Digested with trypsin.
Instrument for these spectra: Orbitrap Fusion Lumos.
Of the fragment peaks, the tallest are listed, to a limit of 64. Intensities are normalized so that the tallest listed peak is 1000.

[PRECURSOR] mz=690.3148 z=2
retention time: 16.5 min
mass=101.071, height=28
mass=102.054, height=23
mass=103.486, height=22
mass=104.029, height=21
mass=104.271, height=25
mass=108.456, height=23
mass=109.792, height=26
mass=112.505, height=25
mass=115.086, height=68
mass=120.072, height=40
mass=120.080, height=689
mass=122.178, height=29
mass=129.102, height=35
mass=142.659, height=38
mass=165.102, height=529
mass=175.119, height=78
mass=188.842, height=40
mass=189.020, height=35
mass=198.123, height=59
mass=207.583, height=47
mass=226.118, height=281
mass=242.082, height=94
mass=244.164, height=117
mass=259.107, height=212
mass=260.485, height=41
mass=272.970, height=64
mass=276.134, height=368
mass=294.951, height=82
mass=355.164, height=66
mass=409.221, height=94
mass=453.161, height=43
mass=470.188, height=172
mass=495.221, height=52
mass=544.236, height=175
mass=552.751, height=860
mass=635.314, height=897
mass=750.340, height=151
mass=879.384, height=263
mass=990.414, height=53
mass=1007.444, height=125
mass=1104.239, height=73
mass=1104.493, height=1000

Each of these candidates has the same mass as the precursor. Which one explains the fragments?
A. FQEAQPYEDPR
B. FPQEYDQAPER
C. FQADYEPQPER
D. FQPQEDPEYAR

Answer: D
Tally of matched b and y ions: 4 for A, 2 for B, 4 for C and 9 for D.

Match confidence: 99%
Ions assigned: 101.071 immonium Q, 102.054 immonium E, 120.080 immonium F, 175.119 y1, 198.123 internal QP-CO, 226.118 internal QP, 259.107 b2-NH3, 276.134 b2, 355.164 internal PQE, 409.221 y3, 470.188 internal PQED, 495.221 y8-H2O++, 544.236 y9-NH3++, 552.751 y9++, 635.314 y5, 750.340 y6, 879.384 y7, 990.414 y8-NH3, 1007.444 y8, 1104.493 y9